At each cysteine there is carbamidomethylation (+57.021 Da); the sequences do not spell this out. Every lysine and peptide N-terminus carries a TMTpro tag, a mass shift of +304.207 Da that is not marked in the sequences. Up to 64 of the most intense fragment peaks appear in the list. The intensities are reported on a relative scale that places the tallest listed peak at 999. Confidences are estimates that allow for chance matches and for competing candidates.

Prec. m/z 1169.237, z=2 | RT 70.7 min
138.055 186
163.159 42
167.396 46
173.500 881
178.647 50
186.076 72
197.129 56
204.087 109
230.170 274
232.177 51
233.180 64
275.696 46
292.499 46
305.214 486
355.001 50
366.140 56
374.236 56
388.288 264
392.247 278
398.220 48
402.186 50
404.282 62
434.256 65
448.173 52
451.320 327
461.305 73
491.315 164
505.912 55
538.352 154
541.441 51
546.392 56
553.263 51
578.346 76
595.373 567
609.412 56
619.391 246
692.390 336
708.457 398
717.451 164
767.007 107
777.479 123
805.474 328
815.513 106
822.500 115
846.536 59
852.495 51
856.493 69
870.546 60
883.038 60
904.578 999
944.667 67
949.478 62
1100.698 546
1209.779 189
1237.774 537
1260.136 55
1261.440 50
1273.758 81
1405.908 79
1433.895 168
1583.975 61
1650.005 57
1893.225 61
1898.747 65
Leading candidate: SVSNLKPVPVIGSK [0.99]
Mods: only the fixed ones | Chemical formula: C88[13C]21H188N20[15N]6O28 | Theoretical neutral mass: 2336.4613 Da | Explained intensity: 61% | Bond coverage: 11 of 13 | Protein: Saccharopine dehydrogenase-like oxidoreductase (Sccpdh, Q6AY30) | Residues: 215-228 | Order taken from the database: P7-V8, P9-V10
Identified fragments:
138.055 186 ?
163.159 42 ?
167.396 46 ?
173.500 881 ?
178.647 50 ?
186.076 72 ?
197.129 56 int PV
204.087 109 ?
230.170 274 ?
232.177 51 ?
233.180 64 ?
275.696 46 ?
292.499 46 ?
305.214 486 intact tag
355.001 50 ?
366.140 56 ?
374.236 56 ?
388.288 264 ?
392.247 278 b(1)
398.220 48 ?
402.186 50 ?
404.282 62 ?
434.256 65 ?
448.173 52 ?
451.320 327 y(1)
461.305 73 ?
491.315 164 b(2)
505.912 55 ?
538.352 154 y(2)
541.441 51 ?
546.392 56 int LK
553.263 51 ?
578.346 76 b(3)
595.373 567 y(3)
609.412 56 ?
619.391 246 ?
692.390 336 b(4)
708.457 398 y(4)
717.451 164 b(8)^2
767.007 107 y(9)^2
777.479 123 a(5)
805.474 328 b(5)
815.513 106 b(10)^2
822.500 115 ?
846.536 59 ?
852.495 51 ?
856.493 69 ?
870.546 60 ?
883.038 60 ?
904.578 999 y(6)
944.667 67 ?
949.478 62 ?
1100.698 546 y(8)
1209.779 189 a(6)
1237.774 537 b(6)
1260.136 55 ?
1261.440 50 ?
1273.758 81 ?
1405.908 79 a(8)
1433.895 168 b(8)
1583.975 61 ?
1650.005 57 ?
1893.225 61 ?
1898.747 65 ?

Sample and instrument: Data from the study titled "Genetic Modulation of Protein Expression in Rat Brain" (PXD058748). Sample from Rattus norvegicus. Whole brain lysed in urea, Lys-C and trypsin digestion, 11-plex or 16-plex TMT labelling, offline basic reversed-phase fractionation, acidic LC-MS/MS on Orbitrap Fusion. Experimental condition: material: whole brain. Digestion: trypsin. Instrument used: Orbitrap Fusion. Fragmentation used: HCD.